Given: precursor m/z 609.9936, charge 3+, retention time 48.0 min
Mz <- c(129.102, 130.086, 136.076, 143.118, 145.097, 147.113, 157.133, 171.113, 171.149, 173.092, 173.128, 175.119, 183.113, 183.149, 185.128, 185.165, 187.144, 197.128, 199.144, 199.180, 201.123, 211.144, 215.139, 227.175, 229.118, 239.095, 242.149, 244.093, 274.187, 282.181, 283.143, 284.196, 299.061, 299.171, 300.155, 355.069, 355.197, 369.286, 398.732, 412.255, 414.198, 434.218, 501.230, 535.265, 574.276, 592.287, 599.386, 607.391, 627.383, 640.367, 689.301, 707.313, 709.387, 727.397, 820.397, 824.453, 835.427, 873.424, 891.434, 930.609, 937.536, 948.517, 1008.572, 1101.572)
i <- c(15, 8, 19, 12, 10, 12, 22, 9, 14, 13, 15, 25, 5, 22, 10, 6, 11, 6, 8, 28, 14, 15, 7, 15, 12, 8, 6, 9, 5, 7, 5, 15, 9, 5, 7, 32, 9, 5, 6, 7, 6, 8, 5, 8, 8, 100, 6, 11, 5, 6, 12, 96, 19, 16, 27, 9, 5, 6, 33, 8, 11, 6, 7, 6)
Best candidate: ILGLQDSPIAIDGTC(+57.02)VR, 99%
Calculated mass: 1826.9560 Da
Backbone bonds with an ion: 13 of 16
Protein match: Aspartate-semialdehyde dehydrogenase (asd, B6EIH6)
Location: 251-267
Organism: Aliivibrio salmonicida
Precursor neutral mass: 1826.959 Da
Residues whose order the peaks leave open: L4-D6
Marked peaks:
143.12: int. LG-CO
157.13: int. IA-CO
171.11: int. LG
175.12: y1+
183.15: int. PI-CO
185.13: int. IA
199.18: a2+
201.12: int. ID-CO
211.14: int. PI
227.18: b2+
229.12: int. ID
242.15: int. LQ
244.09: int. QD
274.19: y2+
282.18: int. PIA
284.20: b3+
299.17: int. GLQ
300.16: int. AID
412.26: int. LGLQ
414.20: int. GLQD
434.22: y3+
535.27: y4+
574.28: y5-H2O+
592.29: y5+
640.37: b6+
689.30: y6-H2O+
707.31: y6+
709.39: b7-H2O+
727.40: b7+
820.40: y7+
824.45: b8+
873.42: y8-H2O+
891.43: y8+
937.54: b9+
1008.57: b10+
1101.57: y10+

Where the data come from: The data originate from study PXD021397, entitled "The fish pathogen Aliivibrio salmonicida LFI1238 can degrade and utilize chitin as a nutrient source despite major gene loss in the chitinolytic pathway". Sample source (organism): Aliivibrio salmonicida LFI1238. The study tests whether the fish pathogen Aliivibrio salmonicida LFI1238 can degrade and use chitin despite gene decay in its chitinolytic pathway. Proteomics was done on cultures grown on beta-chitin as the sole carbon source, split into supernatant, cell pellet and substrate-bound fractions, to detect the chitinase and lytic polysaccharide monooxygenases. Sample conditions: strain: LFI1238; medium: minimal medium with 1% beta-chitin as sole carbon source; time: mid-exponential phase. For digestion, trypsin was used. How were the spectra acquired? On Q Exactive, using HCD.